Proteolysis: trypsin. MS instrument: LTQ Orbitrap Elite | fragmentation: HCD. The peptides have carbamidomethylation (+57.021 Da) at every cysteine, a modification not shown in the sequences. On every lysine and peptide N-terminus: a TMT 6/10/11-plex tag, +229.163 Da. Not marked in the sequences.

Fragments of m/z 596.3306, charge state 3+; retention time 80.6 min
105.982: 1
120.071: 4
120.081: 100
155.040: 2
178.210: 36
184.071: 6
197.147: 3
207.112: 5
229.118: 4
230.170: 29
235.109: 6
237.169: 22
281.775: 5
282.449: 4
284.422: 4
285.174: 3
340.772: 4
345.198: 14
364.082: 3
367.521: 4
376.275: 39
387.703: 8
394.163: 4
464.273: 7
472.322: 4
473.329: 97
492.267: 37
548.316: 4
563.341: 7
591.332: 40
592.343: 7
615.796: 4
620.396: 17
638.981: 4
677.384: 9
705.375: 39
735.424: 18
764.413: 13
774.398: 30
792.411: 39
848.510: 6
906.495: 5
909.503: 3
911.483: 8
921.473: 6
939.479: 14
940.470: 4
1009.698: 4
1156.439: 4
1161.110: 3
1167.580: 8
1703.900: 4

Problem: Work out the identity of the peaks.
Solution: 120.081 -> immonium F; 473.329 -> y(2); 591.332 -> b(3); 376.275 -> y(1); 792.411 -> b(5); 705.375 -> b(4); 492.267 -> b(2); 774.398 -> b(5)-H2O; 230.170 -> cleaved tag; 237.169 -> y(2)++; 735.424 -> y(4); 620.396 -> y(3); 939.479 -> b(6); 345.198 -> b(1); 764.413 -> a(5); 677.384 -> a(4); 911.483 -> a(6); 1167.580 -> b(8); 563.341 -> a(3); 464.273 -> a(2); 235.109 -> internal SF; 921.473 -> b(6)-H2O; 848.510 -> y(5); 207.112 -> internal SF-CO; 229.118 -> internal ID

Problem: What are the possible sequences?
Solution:
#1 DFVNSFIDFPK (0.99)

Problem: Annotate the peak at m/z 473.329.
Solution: m/z: 473.329 | Ion: y(2) | Description: the last 2 residues (PK), charge 1+